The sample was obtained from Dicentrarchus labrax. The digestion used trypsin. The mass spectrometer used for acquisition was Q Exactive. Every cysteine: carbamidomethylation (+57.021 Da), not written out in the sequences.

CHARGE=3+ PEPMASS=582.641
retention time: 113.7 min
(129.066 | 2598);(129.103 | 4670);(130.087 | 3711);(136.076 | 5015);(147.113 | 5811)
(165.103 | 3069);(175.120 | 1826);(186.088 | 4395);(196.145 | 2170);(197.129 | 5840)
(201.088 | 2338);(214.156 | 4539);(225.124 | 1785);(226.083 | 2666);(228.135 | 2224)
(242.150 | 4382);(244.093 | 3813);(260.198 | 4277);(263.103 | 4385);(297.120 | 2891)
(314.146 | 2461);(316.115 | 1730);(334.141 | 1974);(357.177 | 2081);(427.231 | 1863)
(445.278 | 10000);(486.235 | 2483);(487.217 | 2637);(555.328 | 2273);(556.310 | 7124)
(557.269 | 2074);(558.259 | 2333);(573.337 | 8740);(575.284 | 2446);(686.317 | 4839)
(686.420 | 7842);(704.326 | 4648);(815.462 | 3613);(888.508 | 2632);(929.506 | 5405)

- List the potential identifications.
  QIFDAEINELQGQIK - 99%

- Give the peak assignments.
  * 147.113 = y1
* 260.198 = y2
* 445.278 = y4
* 573.337 = y5
* 686.420 = y6
* 815.462 = y7
* 929.506 = y8
* 242.150 = b2
* 575.284 = b5
* 704.326 = b6
* 129.103 = y1-18
* 130.087 = y1-17
* 556.310 = y5-17
* 225.124 = b2-17
* 486.235 = b4-18
* 487.217 = b4-17
* 557.269 = b5-18
* 558.259 = b5-17
* 686.317 = b6-18
* 214.156 = a2
* 186.088 = internal-QG
* 201.088 = internal-AE
* 226.083 = internal-NE-18
* 228.135 = internal-IN
* 244.093 = internal-NE
* 263.103 = internal-FD
* 314.146 = internal-QGQ
* 316.115 = internal-DAE
* 334.141 = internal-FDA
* 357.177 = internal-EIN
* 427.231 = internal-LQGQ

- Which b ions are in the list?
  b2, b5 and b6.

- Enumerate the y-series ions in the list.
  y1, y2, y4, y5, y6, y7 and y8.

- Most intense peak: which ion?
  Ion y4 is the peak at m/z 445.278: the last 4 residues (GQIK), charge 1+.